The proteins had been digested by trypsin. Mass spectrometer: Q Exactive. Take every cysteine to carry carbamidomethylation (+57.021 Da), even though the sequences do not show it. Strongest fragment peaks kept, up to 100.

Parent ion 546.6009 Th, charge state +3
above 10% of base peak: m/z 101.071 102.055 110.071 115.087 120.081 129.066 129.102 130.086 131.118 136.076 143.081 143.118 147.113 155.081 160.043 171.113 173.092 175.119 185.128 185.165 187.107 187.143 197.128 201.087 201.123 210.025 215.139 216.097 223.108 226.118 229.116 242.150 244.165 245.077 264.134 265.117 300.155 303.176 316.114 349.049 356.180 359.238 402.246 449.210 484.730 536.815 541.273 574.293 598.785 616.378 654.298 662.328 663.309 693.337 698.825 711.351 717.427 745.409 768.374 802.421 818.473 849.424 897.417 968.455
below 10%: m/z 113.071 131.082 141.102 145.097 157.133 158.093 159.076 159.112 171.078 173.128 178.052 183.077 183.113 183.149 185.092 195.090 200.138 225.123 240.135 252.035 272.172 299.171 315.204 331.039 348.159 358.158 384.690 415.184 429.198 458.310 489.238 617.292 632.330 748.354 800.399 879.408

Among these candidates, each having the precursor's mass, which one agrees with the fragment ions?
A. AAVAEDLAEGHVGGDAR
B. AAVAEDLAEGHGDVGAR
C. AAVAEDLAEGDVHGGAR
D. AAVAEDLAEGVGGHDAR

Answer: B

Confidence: 0.99
Explained peaks: y1 (175.119), a2 (115.087), b3 (242.150), y8 (768.374), b2 (143.081), y4 (402.246), imm. H (110.071), y14^2 (698.825), internal AED (316.114), y9 (897.417), y6 (574.293), y10 (968.455), y13^2 (663.309), y10^2 (484.730), y12^2 (598.785), y11^2 (541.273), imm. E (102.055), y7 (711.351), y7-H2O (693.337), internal VAE (300.155), y7^2 (356.180), y13-H2O^2 (654.298), y9^2 (449.210), y3 (303.176), internal AEDL (429.198), y1-NH3 (158.093), internal EDL (358.158), y15^2 (748.354), y8^2 (384.690), y9-H2O (879.408), internal VAED (415.184)